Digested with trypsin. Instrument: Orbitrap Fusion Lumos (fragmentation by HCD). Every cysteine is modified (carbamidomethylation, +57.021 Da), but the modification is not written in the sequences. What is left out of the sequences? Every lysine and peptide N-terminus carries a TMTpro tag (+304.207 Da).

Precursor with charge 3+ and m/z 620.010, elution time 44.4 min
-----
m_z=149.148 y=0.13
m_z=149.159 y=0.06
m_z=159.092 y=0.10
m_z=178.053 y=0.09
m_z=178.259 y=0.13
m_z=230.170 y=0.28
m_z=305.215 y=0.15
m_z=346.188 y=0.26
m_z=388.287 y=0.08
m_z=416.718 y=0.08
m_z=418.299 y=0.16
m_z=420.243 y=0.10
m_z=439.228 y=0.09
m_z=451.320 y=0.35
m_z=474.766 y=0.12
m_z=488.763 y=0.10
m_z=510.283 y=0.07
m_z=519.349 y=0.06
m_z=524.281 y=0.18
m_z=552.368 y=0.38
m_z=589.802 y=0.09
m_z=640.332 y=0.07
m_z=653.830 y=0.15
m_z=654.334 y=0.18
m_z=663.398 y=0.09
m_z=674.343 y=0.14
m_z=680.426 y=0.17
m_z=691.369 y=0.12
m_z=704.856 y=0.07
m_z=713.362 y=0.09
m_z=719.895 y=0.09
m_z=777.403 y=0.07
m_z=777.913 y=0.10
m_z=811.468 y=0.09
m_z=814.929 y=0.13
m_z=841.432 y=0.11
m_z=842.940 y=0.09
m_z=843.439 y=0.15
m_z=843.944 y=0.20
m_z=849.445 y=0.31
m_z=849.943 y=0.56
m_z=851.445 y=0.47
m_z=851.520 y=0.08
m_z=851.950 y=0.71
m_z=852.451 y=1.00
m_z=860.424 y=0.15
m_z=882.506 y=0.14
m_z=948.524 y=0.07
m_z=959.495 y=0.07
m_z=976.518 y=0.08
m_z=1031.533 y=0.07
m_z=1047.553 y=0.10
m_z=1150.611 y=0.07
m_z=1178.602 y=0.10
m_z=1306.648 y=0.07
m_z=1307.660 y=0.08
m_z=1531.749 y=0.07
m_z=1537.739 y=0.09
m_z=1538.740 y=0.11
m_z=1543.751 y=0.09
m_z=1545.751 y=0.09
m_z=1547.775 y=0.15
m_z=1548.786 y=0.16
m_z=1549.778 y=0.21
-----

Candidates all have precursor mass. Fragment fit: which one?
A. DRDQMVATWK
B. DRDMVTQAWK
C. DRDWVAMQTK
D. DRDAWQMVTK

DRDWVAMQTK, labeled C.

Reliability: near certain
Assignments: {"imm W": 159.09, "tag ion": 305.22, "b3++": 346.19, "b1": 420.24, "b4++": 439.23, "y1": 451.32, "b5++": 488.76, "b6++": 524.28, "y2": 552.37, "b7++": 589.80, "b8++": 653.83, "b8++ isotope": 654.33, "y3-NH3": 663.40, "b3-NH3": 674.34, "y3": 680.43, "b3": 691.37, "y9++": 719.90, "y4": 811.47, "b4-NH3": 860.42, "y5": 882.51, "a5": 948.52, "b5-NH3": 959.50, "b5": 976.52, "b6": 1047.55, "b7": 1178.60, "b8": 1306.65, "b8 isotope": 1307.66}